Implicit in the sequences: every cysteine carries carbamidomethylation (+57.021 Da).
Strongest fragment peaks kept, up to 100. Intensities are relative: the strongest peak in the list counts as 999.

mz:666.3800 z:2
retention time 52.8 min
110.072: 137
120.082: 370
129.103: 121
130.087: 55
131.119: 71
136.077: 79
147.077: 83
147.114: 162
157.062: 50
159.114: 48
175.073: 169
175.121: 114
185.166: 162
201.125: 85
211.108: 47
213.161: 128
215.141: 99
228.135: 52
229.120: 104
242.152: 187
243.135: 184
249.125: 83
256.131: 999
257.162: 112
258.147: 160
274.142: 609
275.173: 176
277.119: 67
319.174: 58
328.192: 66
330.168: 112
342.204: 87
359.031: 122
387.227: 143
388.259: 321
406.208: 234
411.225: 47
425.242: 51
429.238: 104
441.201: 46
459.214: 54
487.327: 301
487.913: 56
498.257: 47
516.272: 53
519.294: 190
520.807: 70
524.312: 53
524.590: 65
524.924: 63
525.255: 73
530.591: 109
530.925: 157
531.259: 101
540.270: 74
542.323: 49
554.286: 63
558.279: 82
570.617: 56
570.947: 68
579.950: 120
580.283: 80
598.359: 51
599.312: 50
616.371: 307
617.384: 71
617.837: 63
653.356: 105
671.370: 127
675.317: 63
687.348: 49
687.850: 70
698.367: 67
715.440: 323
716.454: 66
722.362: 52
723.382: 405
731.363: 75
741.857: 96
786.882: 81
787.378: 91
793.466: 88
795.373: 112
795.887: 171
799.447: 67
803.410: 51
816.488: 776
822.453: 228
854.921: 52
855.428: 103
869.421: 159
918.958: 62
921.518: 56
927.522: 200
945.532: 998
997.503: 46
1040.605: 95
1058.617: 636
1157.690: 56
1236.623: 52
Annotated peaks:
147.114 y1
275.173 y2
388.259 y3
487.327 y4
616.371 y5
715.440 y6
816.488 y7
945.532 y8
1058.617 y9
1157.690 y10
175.073 b2
274.142 b3
387.227 b4
516.272 b5
129.103 y1-H2O
130.087 y1-NH3
257.162 y2-H2O
258.147 y2-NH3
598.359 y5-H2O
927.522 y8-H2O
1040.605 y9-H2O
520.807 y9-H2O(2+)
157.062 b2-H2O
256.131 b3-H2O
498.257 b5-H2O
599.312 b6-H2O
147.077 a2
185.166 int VL-CO
201.125 int TV
211.108 int VE-H2O
213.161 int VL
215.141 int LE-CO
229.120 int VE
242.152 int LQ
243.135 int LE
330.168 int ETV
342.204 int VLE
429.238 int SVLE
459.214 int ETVE
Putative peptide: SSVLETVEVLQK
ID confidence: 99%
PTMs: none | Chemical formula: C58H102N14O21 | Calculated monoisotopic mass: 1330.7344 Da | Precursor error: +8.3 ppm | Cleavages seen: 10 of 11 | From protein: Uridine 5'-monophosphate synthase (UMPS, P11172) | Residues: 130-141 | Taxon: Homo sapiens | Observed mass: 1330.745 Da

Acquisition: Sampled organism(s): Homo sapiens. Fragmentation was carried out by HCD.